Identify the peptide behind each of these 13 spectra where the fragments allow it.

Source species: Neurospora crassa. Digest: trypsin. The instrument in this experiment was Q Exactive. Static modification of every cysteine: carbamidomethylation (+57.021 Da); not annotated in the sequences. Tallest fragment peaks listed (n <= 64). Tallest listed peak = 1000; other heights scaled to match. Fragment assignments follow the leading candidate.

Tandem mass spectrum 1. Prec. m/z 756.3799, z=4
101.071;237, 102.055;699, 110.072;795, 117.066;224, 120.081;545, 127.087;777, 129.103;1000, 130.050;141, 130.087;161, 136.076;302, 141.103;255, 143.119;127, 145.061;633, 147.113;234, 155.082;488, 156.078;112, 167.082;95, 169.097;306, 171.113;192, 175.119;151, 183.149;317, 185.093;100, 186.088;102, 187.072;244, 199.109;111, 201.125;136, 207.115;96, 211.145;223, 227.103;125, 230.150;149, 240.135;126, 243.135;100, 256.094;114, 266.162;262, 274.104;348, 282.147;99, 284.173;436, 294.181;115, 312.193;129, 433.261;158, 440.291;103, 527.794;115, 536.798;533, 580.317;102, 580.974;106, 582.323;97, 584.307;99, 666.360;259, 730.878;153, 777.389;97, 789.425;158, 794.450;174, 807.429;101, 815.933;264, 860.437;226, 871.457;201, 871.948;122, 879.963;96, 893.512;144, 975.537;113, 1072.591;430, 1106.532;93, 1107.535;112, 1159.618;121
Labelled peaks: 147.113 y1 +K, 284.173 y2 +H, 975.537 y8, 1072.591 y9 +P, 536.798 y9²⁺, 1159.618 y10 +S, 580.317 y10²⁺, 666.360 y12²⁺ +AT, 730.878 y13²⁺ +E, 815.933 y15²⁺ +GL, 879.963 y16²⁺ +Q, 145.061 b2 +SG, 274.104 b3 +E, 129.103 y1-H2O, 130.087 y1-NH3, 266.162 y2-H2O, 527.794 y9-H2O²⁺, 871.457 y16-NH3²⁺, 256.094 b3-H2O, 794.450 b8-H2O, 117.066 a2, 282.147 int SPP, 294.181 int PLT-H2O, 312.193 int PLT, 440.291 int PLTK, 101.071 imm Q, 102.055 imm E, 110.072 imm H
Peptide call: SGEPLTKVDS[Phospho]AVQGLEATSPPKESHIHK (confidence 60%); SGEPLT[Phospho]KVDSAVQGLEATSPPKESHIHK (confidence 25%)
The site of the modification is ambiguous.

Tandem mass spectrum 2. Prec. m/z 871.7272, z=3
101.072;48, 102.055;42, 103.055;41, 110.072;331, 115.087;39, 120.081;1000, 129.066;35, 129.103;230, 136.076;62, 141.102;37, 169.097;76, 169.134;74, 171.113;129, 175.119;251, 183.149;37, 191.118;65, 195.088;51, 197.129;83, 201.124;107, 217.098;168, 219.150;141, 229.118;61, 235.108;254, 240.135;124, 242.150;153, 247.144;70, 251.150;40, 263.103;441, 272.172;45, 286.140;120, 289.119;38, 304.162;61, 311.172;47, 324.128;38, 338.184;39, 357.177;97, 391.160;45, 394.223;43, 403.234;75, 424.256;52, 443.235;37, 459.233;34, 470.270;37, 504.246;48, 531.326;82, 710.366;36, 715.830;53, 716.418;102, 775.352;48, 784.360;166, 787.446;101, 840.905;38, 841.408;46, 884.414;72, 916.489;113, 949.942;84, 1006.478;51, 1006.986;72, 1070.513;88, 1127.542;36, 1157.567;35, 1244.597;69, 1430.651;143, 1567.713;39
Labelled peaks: 175.119 y1 +R, 304.162 y2 +E, 403.234 y3 +V, 531.326 y4 +K, 787.446 y7 +AGQ, 394.223 y7²⁺, 916.489 y8 +E, 263.103 b2 +FD, 504.246 b5 +LGA, 1157.567 y11-H3PO4, 1244.597 y12-H3PO4, 1430.651 y14-H3PO4, 715.830 y14-H3PO4²⁺, 1567.713 y15-H3PO4, 784.360 y15-H3PO4²⁺, 840.905 y16-H3PO4²⁺, 884.414 y17-H3PO4²⁺, 949.942 y18-H3PO4²⁺, 1006.478 y19-H3PO4²⁺, 1070.513 y21-H3PO4²⁺, 235.108 a2, 129.066 int GA, 171.113 int LG, 195.088 int HG, 201.124 int SL, 229.118 int DL, 242.150 int LGA, 251.150 int LH, 286.140 int DLG, 324.128 int HGE, 338.184 int SLH, 357.177 int DLGA, 101.072 imm Q, 102.055 imm E, 110.072 imm H, 120.081 imm F, 841.408 y16-H3PO4²⁺ 13C, 1006.986 y19-H3PO4²⁺ 13C
Peptide call: FDLGALMSLHGESGS[Phospho]DEAGQKVER (confidence 70%); FDLGALMSLHGES[Phospho]GSDEAGQKVER (confidence 25%)
The site of the modification is ambiguous.

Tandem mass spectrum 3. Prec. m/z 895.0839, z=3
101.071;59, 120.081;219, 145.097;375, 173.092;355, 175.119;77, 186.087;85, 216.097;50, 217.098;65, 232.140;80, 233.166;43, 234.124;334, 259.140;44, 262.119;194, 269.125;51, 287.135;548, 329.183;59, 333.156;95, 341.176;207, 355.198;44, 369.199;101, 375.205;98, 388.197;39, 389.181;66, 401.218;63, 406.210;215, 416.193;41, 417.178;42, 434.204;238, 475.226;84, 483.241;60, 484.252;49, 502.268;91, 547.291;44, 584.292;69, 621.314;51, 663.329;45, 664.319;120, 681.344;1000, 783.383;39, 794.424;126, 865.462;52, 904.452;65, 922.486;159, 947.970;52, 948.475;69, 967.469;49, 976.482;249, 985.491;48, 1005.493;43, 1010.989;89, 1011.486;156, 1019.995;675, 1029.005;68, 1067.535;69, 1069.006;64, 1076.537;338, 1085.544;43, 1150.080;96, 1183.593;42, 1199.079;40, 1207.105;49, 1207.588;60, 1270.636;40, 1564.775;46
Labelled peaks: 175.119 y1 +R, 232.140 y2 +G, 369.199 y3 +H, 483.241 y4 +N, 584.292 y5 +T, 681.344 y6 +P, 341.176 y6²⁺, 794.424 y7 +I, 865.462 y8 +A, 922.486 y9 +G, 1183.593 y12 +GGF, 1270.636 y13 +S, 173.092 b2 +TA, 287.135 b3 +N, 434.204 b4 +F, 547.291 b5 +L, 663.329 y6-H2O, 664.319 y6-NH3, 1564.775 y16-H3PO4, 904.452 y18-H3PO4²⁺, 947.970 y19-H3PO4²⁺, 976.482 y20-H3PO4²⁺, 1019.995 y21-H3PO4²⁺, 1076.537 y22-H3PO4²⁺, 1150.080 y23-H3PO4²⁺, 1207.105 y24-H3PO4²⁺, 269.125 b3-H2O, 416.193 b4-H2O, 417.178 b4-NH3, 145.097 a2, 259.140 a3, 406.210 a4, 186.087 int AN, 216.097 int TN, 234.124 int NF-CO, 262.119 int NF, 333.156 int ANF, 375.205 int NFL, 388.197 int GSSR, 101.071 imm Q, 120.081 imm F, 948.475 y19-H3PO4²⁺ 13C
Peptide call: TANFLSGSSRPQS[Phospho]SGGFGAIPTNHGR (confidence 60%); TANFLSGSS[Phospho]RPQSSGGFGAIPTNHGR (confidence 25%); TANFLSGSSRPQSS[Phospho]GGFGAIPTNHGR (confidence 10%)
The site of the modification is ambiguous.

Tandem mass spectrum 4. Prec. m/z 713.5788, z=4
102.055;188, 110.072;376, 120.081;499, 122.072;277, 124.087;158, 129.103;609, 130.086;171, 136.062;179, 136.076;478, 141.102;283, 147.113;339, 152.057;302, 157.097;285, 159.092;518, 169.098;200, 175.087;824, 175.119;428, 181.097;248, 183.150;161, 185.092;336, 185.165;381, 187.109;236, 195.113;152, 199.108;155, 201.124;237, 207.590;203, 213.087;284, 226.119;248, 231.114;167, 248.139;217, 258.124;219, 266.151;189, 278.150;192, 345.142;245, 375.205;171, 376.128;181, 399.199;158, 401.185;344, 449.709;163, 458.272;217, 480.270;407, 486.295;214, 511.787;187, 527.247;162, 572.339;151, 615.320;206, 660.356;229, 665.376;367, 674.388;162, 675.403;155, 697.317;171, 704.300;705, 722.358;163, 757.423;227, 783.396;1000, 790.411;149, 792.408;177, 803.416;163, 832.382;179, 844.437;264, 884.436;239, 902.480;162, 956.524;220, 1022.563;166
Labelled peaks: 175.119 y1 +R, 458.272 y4 +PVS, 757.423 y7 +PTT, 1022.563 y10 +PPA, 511.787 y10²⁺, 803.416 y15-H2O²⁺, 399.199 b5-H3PO4, 110.072 imm H, 120.081 imm F
Peptide call: SGKGS[Phospho]PPSSVS[Phospho]PVSMHFPPAPTTPVSR (confidence 15%); SGKGS[Phospho]PPSSVSPVS[Phospho]MHFPPAPTTPVSR (confidence 15%); SGKGSPPSSVS[Phospho]PVS[Phospho]MHFPPAPTTPVSR (confidence 10%)
The site of the modification is ambiguous.

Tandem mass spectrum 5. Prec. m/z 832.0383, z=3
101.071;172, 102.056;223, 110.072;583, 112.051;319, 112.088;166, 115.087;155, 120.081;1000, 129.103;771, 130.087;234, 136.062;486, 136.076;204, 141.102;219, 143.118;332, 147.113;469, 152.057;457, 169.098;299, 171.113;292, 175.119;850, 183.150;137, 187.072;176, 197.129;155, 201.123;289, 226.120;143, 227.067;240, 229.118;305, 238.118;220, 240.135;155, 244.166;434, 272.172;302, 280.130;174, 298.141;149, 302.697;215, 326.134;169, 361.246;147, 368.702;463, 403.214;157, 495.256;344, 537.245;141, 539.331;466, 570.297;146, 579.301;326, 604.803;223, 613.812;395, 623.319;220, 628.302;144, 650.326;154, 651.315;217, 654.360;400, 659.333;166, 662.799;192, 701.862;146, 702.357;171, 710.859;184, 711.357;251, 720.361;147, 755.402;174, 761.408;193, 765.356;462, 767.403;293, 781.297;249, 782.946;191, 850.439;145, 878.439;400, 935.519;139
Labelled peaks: 175.119 y1 +R, 368.702 y6²⁺, 229.118 b2 +LD, 651.315 b6, 765.356 b7 +N, 878.439 b8 +L, 403.214 y7-H3PO4²⁺, 495.256 y9-H3PO4²⁺, 579.301 y11-H3PO4²⁺, 662.799 y12-H3PO4²⁺, 201.123 a2, 623.319 a6, 850.439 a8, 110.072 imm H, 112.088 imm R-NH3
Peptide call: LDLDGHNLPPS[Phospho]PAPSS[Phospho]PHNGRR (confidence 80%); LDLDGHNLPPS[Phospho]PAPS[Phospho]SPHNGRR (confidence 10%)
The site of the modification is ambiguous.

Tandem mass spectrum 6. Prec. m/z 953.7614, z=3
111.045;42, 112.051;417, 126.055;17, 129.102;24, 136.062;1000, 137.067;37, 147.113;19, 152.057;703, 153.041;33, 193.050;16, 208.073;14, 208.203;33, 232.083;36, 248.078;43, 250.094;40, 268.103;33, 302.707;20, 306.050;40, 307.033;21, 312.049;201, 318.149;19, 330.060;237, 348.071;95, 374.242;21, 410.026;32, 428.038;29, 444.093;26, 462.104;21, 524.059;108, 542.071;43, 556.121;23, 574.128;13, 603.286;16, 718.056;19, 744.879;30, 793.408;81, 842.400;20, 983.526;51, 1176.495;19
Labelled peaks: 147.113 y1 +K, 374.242 y4 +GGI, 983.526 y9, 842.400 y15²⁺, 1176.495 b11, 129.102 y1-H2O, 744.879 y14-H3PO4²⁺, 793.408 y15-H3PO4²⁺
Peptide call: TM[Oxidation]THTATSNTNPPPS[Phospho]NQPQQQQGGIK (confidence 60%)

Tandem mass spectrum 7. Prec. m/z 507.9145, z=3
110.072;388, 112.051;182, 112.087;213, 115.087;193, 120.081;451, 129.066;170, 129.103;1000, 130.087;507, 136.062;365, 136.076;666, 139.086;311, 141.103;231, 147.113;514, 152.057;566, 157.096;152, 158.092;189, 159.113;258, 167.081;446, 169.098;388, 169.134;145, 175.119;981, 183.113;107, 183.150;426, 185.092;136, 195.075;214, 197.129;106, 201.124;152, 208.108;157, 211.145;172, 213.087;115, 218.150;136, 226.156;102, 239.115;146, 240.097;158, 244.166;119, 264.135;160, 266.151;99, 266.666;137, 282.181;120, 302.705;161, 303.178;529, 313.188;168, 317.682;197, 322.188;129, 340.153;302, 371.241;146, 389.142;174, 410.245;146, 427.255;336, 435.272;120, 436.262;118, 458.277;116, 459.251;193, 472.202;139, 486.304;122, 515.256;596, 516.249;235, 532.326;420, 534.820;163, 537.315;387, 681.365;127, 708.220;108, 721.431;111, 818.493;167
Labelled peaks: 175.119 y1 +R, 303.178 y3 +AG, 515.256 y5 +PD, 158.092 y1-NH3, 112.087 imm R-NH3
Peptide call: KSVDSLS[Phospho]PIPDAGR (confidence 40%); KSVDS[Phospho]LSPIPDAGR (confidence 15%); KS[Phospho]VDSLSPIPDAGR (confidence 5%)
The site of the modification is ambiguous.

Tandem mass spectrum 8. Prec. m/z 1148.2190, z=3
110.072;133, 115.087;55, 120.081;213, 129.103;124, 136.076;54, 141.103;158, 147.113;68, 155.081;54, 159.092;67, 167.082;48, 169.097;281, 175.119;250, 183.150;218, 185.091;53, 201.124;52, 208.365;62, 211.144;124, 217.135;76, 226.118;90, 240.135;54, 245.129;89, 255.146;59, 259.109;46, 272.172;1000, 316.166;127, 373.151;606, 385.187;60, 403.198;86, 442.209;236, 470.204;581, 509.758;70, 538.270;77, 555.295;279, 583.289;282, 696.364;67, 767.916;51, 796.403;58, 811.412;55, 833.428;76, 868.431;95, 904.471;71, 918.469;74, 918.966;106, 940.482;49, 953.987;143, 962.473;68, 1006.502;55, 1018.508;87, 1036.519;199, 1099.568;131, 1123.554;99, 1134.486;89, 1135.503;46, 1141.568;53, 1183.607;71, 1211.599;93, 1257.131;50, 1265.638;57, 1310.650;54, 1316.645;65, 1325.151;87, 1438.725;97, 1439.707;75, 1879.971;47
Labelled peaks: 175.119 y1 +R, 272.172 y2 +P, 1134.486 y11, 259.109 b2 +[Gln->pyro-Glu]-QF, 373.151 b3 +N, 470.204 b4 +P, 583.289 b5 +L, 696.364 b6 +I, 833.428 b7 +H, 962.473 b8 +E, 1265.638 b10 +FR, 796.403 b14²⁺, 918.469 b16²⁺ +PF, 953.987 b17²⁺ +A, 255.146 y2-NH3, 811.412 y8-H3PO4, 868.431 y9-H3PO4, 1036.519 y11-H3PO4, 1123.554 y12-H3PO4, 1438.725 y15-H3PO4, 1325.151 y26-H3PO4²⁺, 442.209 a4, 555.295 a5, 141.103 int AP-CO, 155.081 int PG, 167.082 int SP-H2O, 169.097 int AP, 183.150 int PL-CO, 185.091 int SP, 211.144 int PL, 217.135 int PF-CO, 226.118 int PGA, 240.135 int APA, 245.129 int PF, 316.166 int PFA, 403.198 int PAFS, 110.072 imm H, 120.081 imm F, 918.966 b16²⁺ 13C
Peptide call: [Gln->pyro-Glu]-QFNPLIHEFRPGATPFAPAFSPAGPSQASS[Phospho]PR (confidence 85%); [Gln->pyro-Glu]-QFNPLIHEFRPGATPFAPAFSPAGPS[Phospho]QASSPR (confidence 10%); [Gln->pyro-Glu]-QFNPLIHEFRPGATPFAPAFSPAGPSQAS[Phospho]SPR (confidence 5%)
The site of the modification is ambiguous.

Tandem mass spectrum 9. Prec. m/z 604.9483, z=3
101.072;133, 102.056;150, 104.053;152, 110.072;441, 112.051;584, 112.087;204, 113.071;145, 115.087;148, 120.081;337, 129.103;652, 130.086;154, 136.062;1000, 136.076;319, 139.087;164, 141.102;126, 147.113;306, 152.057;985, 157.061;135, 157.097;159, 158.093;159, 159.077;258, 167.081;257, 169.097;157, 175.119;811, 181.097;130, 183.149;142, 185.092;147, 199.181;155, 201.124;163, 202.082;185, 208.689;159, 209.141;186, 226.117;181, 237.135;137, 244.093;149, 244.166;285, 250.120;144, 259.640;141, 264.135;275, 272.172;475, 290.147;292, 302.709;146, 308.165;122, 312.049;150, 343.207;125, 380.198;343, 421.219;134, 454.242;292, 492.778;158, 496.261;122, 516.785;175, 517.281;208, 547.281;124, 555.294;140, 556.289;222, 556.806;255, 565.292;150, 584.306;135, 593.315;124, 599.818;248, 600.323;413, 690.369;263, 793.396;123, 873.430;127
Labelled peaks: 175.119 y1 +R, 272.172 y2 +P, 496.261 y4 +HS, 593.315 y5 +P, 690.369 y6 +P, 202.082 b2 +SN, 158.093 y1-NH3, 380.198 y7-H3PO4²⁺, 101.072 imm Q, 110.072 imm H, 112.087 imm R-NH3
Peptide call: SNDQLLSPTS[Phospho]PPHSPR (confidence 65%); SNDQLLS[Phospho]PTSPPHSPR (confidence 20%)
The site of the modification is ambiguous.

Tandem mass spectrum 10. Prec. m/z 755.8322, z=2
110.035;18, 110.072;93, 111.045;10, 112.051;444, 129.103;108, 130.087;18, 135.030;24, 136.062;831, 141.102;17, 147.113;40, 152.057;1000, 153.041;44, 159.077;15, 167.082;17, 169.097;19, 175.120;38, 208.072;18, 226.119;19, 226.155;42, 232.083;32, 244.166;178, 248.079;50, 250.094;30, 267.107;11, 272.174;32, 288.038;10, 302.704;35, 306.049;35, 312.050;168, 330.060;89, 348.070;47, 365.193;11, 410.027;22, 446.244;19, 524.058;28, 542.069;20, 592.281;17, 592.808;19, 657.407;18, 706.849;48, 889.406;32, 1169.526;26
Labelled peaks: 147.113 y1 +K, 244.166 y2 +P, 446.244 y4 +MA, 889.406 y9, 129.103 y1-H2O, 130.087 y1-NH3, 226.155 y2-H2O, 592.281 y13-H3PO4²⁺, 1169.526 b13-H3PO4, 706.849 precursor-H3PO4²⁺
Peptide call: KTGPAS[Phospho]PSGSDMAPK (confidence 85%); KT[Phospho]GPASPSGSDMAPK (confidence 5%)
The site of the modification is ambiguous.

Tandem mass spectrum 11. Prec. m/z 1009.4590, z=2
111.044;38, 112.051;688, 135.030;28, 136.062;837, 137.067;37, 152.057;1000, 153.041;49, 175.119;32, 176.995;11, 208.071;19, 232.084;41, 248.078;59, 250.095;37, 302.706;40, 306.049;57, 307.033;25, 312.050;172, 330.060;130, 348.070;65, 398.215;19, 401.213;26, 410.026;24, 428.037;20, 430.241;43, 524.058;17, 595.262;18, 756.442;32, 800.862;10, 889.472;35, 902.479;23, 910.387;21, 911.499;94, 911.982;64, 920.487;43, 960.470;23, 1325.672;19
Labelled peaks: 175.119 y1 +R, 430.241 y4 +PSA, 756.442 y7 +PTK, 595.262 b5, 1325.672 y14-H3PO4, 398.215 b4-H3PO4, 960.470 precursor-H3PO4²⁺
Peptide call: RTS[Phospho]AVPSSTGAS[Phospho]PTKPSAR (confidence 40%); RT[Phospho]SAVPSSTGAS[Phospho]PTKPSAR (confidence 25%); RTS[Phospho]AVPSS[Phospho]TGASPTKPSAR (confidence 5%); RTS[Phospho]AVPS[Phospho]STGASPTKPSAR (confidence 5%)
The site of the modification is ambiguous.

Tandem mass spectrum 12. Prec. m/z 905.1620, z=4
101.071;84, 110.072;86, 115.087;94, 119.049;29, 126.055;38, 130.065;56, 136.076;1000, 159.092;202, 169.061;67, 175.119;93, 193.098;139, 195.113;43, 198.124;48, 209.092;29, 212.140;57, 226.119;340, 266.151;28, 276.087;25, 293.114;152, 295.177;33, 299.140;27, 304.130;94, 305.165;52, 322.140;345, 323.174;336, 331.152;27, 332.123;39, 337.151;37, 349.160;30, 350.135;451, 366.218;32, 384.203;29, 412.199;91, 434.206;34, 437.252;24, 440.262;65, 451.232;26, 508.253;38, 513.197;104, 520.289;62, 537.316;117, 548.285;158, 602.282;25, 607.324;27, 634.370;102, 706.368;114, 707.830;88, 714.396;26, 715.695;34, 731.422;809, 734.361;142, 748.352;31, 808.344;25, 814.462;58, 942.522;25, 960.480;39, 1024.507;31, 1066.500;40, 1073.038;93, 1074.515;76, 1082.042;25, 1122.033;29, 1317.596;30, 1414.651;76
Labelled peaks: 175.119 y1 +R, 440.262 y4 +PPA, 537.316 y5 +P, 634.370 y6 +P, 731.422 y7 +P, 366.218 y7²⁺, 1122.033 y21²⁺, 748.352 y21³⁺, 350.135 b3 +[Acetyl]-SGY, 513.197 b4 +Y, 520.289 y5-NH3, 714.396 y7-NH3, 814.462 y8-H3PO4, 942.522 y9-H3PO4, 1024.507 y20-H3PO4²⁺, 1073.038 y21-H3PO4²⁺, 169.061 b2-H2O, 332.123 b3-H2O, 322.140 a3, 195.113 int PP, 198.124 int PQ-CO, 226.119 int PQ, 266.151 int PPA, 293.114 int YE, 323.174 int PPQ, 412.199 int PQW, 451.232 int PQPQ, 508.253 int PPAGGQ, 548.285 int PPQPQ, 734.361 int PPQPQW, 101.071 imm Q, 110.072 imm H, 136.076 imm Y, 159.092 imm W
Peptide call: [Acetyl]-SGYYEPPQPQWPPAGGQVSGWEHQT[Phospho]PPPPPAR (confidence 85%)

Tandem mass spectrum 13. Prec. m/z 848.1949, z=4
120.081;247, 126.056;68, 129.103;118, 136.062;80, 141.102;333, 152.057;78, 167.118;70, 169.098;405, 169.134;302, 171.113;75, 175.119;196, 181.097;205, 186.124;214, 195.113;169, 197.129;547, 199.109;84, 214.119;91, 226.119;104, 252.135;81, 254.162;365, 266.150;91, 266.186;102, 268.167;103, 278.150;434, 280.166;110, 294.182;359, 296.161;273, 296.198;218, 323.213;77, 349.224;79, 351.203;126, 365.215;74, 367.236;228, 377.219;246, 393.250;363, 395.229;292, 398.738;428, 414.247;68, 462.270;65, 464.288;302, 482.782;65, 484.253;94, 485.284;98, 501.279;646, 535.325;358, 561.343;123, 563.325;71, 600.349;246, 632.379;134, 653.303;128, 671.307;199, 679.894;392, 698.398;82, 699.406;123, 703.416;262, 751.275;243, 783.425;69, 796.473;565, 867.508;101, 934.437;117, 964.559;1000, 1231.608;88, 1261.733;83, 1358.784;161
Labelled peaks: 175.119 y1 +R, 501.279 y5, 600.349 y6 +V, 796.473 y8 +PV, 398.738 y8²⁺, 867.508 y9 +A, 964.559 y10 +P, 482.782 y10²⁺, 1261.733 y13 +PTV, 1358.784 y14 +P, 679.894 y14²⁺, 254.162 b2 +RP, 751.275 b6, 484.253 y5-NH3, 653.303 b6-H3PO4, 934.437 b9-H3PO4, 1231.608 b12-H3PO4, 266.150 int PAP, 268.167 int VPA, 278.150 int PPT-H2O, 294.182 int PPV, 296.161 int PPT, 296.198 int PVV, 367.236 int PVVA, 393.250 int PPVV, 395.229 int PTVP, 462.270 int PAPPV, 464.288 int PPVVA, 535.325 int PPVVAA, 561.343 int PAPPVV
Peptide call: RPS[Phospho]SENPPSPTVPAPPVVAAPPTVPAPVVPASAR (confidence 40%); RPSS[Phospho]ENPPSPTVPAPPVVAAPPTVPAPVVPASAR (confidence 35%); RPSSENPPS[Phospho]PTVPAPPVVAAPPTVPAPVVPASAR (confidence 15%)
The site of the modification is ambiguous.